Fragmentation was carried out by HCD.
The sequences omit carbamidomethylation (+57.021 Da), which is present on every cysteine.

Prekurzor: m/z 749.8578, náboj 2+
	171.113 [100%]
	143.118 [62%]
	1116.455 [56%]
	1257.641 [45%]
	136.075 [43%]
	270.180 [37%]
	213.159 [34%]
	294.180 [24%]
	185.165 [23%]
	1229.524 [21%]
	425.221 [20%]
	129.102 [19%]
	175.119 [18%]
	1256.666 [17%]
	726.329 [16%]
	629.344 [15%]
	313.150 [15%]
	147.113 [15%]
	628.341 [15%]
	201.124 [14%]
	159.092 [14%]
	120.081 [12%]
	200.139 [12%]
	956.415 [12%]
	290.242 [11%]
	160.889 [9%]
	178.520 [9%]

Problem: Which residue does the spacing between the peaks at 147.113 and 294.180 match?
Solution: Gap: 147.067 | Match: phenylalanine (F) | Residue mass: 147.068

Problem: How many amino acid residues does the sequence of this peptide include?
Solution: Length: 12 residues.

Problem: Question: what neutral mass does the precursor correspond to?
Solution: 1497.701 Da = 2 × (m/z − 1.00728).

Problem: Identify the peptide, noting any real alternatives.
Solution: AVVICTEWDMFK
Confidence: near certain

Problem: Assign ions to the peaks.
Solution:
y1: 147.113
y2: 294.180
y3: 425.221
y5: 726.329
y7: 956.415
y8: 1116.455
y9: 1229.524
b2: 171.113
b3: 270.180
y1-H2O: 129.102
a2: 143.118
int VI-CO: 185.165
int VI: 213.159
F immonium: 120.081
W immonium: 159.092